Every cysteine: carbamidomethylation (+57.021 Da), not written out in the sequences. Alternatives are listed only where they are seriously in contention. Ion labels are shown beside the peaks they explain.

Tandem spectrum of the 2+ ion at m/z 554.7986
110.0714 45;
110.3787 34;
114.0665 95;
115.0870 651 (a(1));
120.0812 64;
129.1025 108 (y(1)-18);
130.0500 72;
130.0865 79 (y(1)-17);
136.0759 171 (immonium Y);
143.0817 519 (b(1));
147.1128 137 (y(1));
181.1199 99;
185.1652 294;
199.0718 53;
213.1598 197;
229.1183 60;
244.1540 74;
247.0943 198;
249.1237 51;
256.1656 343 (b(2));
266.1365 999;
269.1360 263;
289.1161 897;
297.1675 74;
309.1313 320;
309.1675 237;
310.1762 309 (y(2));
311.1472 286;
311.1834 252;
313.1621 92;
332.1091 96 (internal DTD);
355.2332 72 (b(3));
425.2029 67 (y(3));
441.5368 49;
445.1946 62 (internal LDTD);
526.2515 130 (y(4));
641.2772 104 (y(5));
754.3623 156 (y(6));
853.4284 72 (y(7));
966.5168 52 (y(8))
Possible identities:
1. [Carbamyl]-VLVLDTDYK (strong)
Modified residues: carbamylation on the N-terminus
Chemical formula: C50H81N11O17
Theoretical neutral mass: 1107.5812 Da
Mass error: +1.3 ppm
Intensity explained: 39%
Cleavages seen: 8 of 8
Protein match: Beta-lactoglobulin (LGB, P02754)
Measured neutral mass: 1107.583 Da
Order not shown by the fragments: none

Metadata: The biological source of the sample is Rattus norvegicus. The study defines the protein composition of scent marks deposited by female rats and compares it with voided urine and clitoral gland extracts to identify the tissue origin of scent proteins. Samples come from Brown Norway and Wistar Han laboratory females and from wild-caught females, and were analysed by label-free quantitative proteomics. Scent marks, urine or clitoral gland extracts diluted in 25 mM ammonium bicarbonate, in-solution trypsin digestion; nanoLC C18 (50 cm) 3-40% acetonitrile gradient, Q Exactive or Q Exactive HF, DDA top-10 HCD, label-free quantification. Sample conditions: method: nanoLC-MS/MS, data-dependent acquisition, label-free. Digested with trypsin.